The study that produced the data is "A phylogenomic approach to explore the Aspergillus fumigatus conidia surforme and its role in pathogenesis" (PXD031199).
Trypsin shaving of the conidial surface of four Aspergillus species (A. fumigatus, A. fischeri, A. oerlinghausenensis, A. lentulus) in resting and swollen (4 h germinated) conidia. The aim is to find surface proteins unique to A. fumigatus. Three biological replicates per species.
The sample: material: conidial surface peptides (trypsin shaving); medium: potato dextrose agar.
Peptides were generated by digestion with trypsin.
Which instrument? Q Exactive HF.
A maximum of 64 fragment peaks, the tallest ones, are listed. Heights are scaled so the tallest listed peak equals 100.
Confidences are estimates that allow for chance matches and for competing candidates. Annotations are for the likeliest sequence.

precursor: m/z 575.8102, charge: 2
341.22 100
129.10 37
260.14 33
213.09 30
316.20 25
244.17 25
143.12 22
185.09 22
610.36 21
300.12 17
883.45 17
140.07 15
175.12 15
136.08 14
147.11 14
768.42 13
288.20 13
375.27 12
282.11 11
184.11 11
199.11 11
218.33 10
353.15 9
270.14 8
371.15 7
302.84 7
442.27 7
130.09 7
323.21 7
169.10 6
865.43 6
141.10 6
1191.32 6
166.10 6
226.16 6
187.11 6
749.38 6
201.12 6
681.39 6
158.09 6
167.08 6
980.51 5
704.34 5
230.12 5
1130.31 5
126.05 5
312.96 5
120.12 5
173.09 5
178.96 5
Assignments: y1-18 (129.10) | y1-17 (130.09) | a2 (143.12) | y1 (147.11) | y2-18 (226.16) | y2 (244.17) | internal-PAT (270.14) | internal-PDS-18 (282.11) | internal-PDS (300.12) | y3-18 (323.21) | y3 (341.22) | internal-PDSA (371.15) | y4 (442.27) | y6 (610.36) | y7 (681.39) | y9 (883.45) | y10 (980.51)
Sequence: GLPDSAPATPPK
Probability: 0.99
Chemical formula: C51H83N13O17
Calculated mass: 1149.6030 Da
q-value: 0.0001
Precursor neutral mass: 1149.606 Da
Peptide ends: one end was not made by the enzyme
Residues the ladder does not order: G1-L2, D4-S5, P7-A8